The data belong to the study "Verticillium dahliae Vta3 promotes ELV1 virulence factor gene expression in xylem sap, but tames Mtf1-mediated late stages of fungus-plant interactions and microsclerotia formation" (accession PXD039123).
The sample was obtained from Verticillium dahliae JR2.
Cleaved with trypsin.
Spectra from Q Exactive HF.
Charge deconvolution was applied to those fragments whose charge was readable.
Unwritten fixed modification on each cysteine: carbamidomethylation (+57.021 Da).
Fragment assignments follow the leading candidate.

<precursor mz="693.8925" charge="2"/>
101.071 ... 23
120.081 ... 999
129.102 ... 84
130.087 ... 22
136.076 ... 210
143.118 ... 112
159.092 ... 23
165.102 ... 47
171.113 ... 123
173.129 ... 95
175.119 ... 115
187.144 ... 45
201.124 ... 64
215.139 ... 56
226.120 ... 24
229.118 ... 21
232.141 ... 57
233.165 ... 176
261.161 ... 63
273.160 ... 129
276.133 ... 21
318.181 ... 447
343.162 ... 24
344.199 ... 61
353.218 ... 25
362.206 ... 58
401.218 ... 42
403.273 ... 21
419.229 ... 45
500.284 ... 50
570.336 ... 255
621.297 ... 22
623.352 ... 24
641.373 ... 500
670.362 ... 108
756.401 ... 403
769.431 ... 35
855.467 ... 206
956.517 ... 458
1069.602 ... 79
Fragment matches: 101.071: immonium Q, 120.081: immonium F, 143.118: a2+, 171.113: b2+, 173.129: internal-TV-CO, 175.119: y1+, 187.144: internal-IT-CO, 201.124: internal-TV, 215.139: internal-IT, 226.120: internal-PQ, 232.141: y2+, 233.165: internal-LF-CO, 261.161: internal-LF, 318.181: b3+, 344.199: internal-FIT-H2O, 362.206: internal-FIT, 419.229: y8-H2O++, 570.336: y5+, 641.373: y6+, 756.401: y7+, 855.467: y8+, 956.517: y9+, 1069.602: y10+
Suggested sequence: GLFITVDAPQLGR
Match confidence: confident
Molecular formula: C63H103N17O18 | Monoisotopic mass: 1385.7667 Da | Share of listed intensity explained: 83% | Cleavages seen: 9 of 12 | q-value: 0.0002